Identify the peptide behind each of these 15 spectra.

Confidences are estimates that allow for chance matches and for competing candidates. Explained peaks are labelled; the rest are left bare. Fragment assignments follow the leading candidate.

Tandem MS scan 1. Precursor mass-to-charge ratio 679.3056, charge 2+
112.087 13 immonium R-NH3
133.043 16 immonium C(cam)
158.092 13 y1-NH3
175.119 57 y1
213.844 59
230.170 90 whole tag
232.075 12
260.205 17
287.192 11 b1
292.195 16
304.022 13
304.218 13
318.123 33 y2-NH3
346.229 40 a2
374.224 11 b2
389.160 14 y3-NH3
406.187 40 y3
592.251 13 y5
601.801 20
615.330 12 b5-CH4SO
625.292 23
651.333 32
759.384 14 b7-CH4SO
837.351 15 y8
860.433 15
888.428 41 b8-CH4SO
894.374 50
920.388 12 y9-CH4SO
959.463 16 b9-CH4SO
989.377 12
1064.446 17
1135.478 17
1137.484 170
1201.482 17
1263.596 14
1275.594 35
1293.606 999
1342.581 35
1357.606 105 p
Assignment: (tmt)-GSM(ox)GTSGEAC(cam)R
Probability correct: 90%

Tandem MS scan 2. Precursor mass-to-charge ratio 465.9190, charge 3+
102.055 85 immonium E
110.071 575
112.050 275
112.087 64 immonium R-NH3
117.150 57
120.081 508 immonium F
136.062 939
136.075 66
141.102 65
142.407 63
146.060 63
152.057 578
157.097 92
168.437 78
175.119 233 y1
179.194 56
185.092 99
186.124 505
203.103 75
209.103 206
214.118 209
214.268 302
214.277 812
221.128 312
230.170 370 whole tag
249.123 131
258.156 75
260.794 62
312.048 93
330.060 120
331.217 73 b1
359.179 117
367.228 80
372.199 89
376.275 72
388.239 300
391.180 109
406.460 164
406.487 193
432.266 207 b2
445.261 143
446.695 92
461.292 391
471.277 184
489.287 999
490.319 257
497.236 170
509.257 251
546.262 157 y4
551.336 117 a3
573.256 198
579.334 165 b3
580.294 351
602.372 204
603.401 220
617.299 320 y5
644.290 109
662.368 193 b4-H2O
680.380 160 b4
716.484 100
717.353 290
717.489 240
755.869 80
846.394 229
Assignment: (tmt)-TTFTVAQNER
Probability correct: 99%

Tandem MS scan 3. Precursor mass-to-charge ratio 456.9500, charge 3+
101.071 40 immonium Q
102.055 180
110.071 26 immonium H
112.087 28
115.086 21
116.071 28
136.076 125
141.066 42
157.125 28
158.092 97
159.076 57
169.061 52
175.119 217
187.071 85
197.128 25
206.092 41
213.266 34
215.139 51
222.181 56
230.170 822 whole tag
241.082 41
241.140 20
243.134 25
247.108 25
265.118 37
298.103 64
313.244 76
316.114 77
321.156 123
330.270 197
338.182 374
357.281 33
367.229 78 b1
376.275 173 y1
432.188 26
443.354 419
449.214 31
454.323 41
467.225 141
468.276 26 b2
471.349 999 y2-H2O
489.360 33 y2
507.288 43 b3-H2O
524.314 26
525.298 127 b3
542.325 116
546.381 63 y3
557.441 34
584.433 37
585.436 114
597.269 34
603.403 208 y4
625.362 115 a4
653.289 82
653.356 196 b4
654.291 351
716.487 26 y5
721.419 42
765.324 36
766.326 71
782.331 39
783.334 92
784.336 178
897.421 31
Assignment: (tmt)-HTGQIGGLK(tmt)
Probability correct: 90%

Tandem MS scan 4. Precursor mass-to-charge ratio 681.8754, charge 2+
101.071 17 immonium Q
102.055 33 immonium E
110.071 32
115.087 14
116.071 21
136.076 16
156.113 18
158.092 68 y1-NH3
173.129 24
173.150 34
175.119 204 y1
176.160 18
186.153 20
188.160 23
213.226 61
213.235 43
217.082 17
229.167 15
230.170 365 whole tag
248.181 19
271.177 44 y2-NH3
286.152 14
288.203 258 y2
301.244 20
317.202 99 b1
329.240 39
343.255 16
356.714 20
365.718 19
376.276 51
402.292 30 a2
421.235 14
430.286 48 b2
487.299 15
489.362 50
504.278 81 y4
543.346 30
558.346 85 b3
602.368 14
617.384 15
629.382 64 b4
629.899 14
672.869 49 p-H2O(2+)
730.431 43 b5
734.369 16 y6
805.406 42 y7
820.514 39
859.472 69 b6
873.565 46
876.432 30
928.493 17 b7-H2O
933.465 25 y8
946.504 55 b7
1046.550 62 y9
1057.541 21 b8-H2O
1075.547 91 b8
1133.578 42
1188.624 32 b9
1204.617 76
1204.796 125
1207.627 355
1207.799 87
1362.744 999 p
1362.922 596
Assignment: (tmt)-SLQATESELR
Probability correct: 99%

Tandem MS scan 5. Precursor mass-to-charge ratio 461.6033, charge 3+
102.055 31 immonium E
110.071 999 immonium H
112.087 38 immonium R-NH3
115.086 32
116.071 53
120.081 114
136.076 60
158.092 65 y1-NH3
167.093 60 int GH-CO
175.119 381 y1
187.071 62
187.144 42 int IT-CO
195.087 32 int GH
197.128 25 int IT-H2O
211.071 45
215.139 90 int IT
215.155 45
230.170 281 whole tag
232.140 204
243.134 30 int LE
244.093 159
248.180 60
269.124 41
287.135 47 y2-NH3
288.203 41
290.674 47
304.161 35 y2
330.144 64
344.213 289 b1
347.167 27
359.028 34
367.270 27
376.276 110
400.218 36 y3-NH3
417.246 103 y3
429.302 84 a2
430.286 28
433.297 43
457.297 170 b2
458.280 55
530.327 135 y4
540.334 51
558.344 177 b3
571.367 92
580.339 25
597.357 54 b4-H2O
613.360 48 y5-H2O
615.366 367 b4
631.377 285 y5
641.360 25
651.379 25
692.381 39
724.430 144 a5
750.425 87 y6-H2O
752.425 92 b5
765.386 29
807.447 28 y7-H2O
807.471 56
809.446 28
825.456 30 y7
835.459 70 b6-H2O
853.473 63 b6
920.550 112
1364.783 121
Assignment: (tmt)-NITGHTLLER
Probability correct: 99%

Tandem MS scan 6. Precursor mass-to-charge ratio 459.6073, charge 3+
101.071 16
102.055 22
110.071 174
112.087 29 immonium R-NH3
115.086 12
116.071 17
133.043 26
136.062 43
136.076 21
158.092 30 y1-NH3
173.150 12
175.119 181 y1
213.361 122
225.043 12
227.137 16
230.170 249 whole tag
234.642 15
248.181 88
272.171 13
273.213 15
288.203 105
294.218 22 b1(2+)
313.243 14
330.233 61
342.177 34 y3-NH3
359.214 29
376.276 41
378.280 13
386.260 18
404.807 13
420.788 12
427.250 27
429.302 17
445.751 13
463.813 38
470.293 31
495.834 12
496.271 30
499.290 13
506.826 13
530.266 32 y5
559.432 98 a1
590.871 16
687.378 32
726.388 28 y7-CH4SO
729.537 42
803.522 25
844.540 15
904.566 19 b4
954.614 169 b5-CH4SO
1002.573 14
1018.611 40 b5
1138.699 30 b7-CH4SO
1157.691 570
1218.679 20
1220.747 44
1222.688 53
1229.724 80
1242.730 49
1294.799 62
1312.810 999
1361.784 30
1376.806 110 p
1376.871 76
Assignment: (tmt)-K(tmt)M(ox)LGNPSR
Probability correct: 90%

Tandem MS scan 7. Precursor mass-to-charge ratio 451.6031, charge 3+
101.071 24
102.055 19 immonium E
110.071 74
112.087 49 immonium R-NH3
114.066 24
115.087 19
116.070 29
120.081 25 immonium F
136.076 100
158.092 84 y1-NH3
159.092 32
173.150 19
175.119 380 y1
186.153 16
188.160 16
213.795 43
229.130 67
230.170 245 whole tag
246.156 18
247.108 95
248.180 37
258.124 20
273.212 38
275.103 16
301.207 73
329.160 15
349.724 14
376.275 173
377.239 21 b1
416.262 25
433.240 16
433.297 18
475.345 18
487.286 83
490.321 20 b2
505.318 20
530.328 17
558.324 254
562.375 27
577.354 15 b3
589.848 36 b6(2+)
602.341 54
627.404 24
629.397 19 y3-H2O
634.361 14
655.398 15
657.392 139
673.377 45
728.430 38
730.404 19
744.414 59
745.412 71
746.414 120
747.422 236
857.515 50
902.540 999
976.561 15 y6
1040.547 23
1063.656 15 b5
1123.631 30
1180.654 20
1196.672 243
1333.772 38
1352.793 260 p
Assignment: (tmt)-FLSEK(tmt)DR
Probability correct: 90%

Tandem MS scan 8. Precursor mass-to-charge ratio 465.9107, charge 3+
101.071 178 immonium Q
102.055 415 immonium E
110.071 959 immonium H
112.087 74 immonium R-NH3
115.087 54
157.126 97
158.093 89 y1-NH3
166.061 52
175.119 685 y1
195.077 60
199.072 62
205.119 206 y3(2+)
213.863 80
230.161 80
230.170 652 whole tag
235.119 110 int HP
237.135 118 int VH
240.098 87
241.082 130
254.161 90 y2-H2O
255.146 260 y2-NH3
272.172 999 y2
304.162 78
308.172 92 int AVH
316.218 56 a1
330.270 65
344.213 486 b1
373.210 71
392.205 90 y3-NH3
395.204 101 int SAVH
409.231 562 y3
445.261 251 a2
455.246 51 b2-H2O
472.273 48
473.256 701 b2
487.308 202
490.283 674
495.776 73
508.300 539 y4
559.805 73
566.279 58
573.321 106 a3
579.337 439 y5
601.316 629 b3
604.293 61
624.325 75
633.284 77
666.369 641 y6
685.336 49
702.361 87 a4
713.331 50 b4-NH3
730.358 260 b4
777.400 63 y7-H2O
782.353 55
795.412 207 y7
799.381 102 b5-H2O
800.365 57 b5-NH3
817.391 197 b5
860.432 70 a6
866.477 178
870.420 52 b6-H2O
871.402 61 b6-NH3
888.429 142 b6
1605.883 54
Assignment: (tmt)-NEQESAVHPR
Probability correct: 99%

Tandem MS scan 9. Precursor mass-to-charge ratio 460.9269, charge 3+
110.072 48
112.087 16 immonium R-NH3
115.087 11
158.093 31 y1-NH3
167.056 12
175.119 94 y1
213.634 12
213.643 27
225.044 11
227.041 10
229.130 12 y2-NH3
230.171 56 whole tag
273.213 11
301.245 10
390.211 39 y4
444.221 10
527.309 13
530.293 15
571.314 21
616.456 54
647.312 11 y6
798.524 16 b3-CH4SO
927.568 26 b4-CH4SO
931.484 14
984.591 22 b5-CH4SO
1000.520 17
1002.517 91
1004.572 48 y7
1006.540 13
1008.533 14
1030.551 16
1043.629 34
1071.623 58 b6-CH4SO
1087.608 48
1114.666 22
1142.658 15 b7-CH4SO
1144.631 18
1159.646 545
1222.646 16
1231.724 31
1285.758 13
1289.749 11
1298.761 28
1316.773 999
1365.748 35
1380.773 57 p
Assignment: (tmt)-M(ox)K(tmt)QEGSAR
Probability correct: 90%

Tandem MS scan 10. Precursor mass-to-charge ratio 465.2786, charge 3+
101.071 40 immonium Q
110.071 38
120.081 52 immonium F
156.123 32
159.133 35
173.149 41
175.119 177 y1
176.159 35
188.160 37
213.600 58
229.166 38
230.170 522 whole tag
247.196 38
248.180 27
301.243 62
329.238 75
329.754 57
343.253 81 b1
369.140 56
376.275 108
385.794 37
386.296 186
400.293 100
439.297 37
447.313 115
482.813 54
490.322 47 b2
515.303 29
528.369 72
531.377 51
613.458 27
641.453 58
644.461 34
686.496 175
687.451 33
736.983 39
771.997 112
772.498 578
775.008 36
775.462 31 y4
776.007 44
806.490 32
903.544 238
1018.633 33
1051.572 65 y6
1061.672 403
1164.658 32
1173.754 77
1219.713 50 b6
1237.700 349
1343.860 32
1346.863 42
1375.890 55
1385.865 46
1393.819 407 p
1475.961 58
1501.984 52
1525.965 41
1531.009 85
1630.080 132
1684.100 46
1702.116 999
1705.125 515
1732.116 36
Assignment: (tmt)-IFEQK(tmt)DR
Probability correct: 90%

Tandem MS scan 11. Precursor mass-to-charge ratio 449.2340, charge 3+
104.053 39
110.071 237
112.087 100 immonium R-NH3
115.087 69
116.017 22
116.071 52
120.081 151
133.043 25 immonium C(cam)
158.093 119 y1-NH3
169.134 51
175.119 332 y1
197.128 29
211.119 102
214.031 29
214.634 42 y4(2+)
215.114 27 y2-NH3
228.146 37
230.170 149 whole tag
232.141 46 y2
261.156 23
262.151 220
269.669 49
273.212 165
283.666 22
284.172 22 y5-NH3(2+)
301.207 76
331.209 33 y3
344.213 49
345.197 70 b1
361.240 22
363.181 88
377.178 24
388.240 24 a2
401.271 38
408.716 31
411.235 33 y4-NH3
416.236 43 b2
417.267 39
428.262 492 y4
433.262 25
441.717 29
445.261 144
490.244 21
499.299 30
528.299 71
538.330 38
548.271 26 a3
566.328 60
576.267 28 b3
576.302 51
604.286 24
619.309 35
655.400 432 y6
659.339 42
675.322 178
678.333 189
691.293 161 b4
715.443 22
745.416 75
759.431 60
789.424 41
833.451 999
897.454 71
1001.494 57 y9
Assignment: (tmt)-DAC(cam)DARPVGR
Probability correct: 99%

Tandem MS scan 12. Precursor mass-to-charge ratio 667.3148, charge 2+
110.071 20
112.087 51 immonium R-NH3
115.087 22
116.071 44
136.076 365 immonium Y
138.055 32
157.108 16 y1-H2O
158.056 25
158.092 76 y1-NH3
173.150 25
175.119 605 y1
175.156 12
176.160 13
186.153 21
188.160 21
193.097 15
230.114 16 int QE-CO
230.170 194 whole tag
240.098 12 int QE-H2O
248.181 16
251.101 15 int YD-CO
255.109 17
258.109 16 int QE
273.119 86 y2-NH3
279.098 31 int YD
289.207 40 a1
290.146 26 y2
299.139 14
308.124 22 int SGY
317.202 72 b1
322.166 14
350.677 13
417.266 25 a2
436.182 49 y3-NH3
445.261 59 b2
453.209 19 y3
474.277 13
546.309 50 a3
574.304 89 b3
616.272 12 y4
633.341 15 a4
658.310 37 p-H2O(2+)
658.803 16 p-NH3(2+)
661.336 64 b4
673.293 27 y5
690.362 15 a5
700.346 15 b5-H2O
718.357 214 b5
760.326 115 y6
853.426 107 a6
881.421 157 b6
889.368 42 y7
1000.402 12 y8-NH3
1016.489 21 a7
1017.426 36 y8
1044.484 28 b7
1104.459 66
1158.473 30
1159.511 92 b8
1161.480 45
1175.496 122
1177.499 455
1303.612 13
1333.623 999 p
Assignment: (tmt)-SQESGYYDR
Probability correct: 99%

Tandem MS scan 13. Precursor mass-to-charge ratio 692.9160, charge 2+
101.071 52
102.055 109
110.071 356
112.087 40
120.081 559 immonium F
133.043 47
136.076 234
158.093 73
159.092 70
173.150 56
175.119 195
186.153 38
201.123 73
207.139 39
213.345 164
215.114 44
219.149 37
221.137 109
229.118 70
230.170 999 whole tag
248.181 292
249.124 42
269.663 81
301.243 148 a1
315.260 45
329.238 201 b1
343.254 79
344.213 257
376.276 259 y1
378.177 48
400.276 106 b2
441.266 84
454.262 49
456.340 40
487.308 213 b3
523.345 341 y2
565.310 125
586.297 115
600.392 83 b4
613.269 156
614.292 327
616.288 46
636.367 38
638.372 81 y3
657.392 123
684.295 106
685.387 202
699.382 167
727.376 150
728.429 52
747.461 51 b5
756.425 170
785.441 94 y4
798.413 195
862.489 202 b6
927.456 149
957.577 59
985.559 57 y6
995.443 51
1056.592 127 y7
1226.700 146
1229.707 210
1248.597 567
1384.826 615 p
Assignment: (tmt)-VASIFDFK(tmt)
Probability correct: 99%

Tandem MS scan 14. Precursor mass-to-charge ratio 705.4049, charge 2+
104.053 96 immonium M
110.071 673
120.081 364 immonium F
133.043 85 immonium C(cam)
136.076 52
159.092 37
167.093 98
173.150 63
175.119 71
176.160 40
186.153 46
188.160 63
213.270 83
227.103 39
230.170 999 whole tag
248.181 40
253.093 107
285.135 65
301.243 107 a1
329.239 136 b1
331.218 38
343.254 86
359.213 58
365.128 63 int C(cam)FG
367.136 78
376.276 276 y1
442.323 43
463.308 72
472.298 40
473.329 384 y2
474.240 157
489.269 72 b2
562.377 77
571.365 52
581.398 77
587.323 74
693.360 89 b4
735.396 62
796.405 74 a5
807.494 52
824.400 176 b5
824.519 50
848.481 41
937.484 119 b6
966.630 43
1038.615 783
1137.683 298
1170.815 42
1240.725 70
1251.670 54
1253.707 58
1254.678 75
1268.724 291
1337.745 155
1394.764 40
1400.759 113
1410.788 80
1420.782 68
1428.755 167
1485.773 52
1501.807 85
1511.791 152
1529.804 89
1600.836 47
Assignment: (tmt)-VC(cam)FGMLPK(tmt)
Probability correct: 99%

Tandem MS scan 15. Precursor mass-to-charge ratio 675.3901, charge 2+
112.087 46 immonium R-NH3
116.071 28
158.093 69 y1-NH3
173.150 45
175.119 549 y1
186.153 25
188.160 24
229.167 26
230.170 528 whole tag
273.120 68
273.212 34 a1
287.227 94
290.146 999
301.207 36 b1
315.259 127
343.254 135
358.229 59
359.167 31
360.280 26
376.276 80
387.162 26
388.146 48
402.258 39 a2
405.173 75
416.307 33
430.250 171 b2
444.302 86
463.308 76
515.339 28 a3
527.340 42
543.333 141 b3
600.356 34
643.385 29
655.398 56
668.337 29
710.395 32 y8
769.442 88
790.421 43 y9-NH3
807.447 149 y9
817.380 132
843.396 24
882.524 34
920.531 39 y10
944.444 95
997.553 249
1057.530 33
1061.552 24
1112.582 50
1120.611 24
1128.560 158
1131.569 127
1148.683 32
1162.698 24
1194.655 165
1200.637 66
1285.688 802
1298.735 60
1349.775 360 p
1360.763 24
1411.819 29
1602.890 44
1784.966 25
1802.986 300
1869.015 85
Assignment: (tmt)-AELPPGPGAVGR
Probability correct: 90%

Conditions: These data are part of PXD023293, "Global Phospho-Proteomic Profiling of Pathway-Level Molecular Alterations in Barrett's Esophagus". The material is from Homo sapiens. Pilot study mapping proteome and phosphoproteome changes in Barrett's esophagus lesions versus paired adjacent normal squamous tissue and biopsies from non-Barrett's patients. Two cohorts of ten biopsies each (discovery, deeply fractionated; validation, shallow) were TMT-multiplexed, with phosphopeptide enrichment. Peptides were produced with trypsin as the protease. Note that the instrument was Q Exactive HF-X. Fragments with a clear isotope pattern were recalculated as singly charged ions.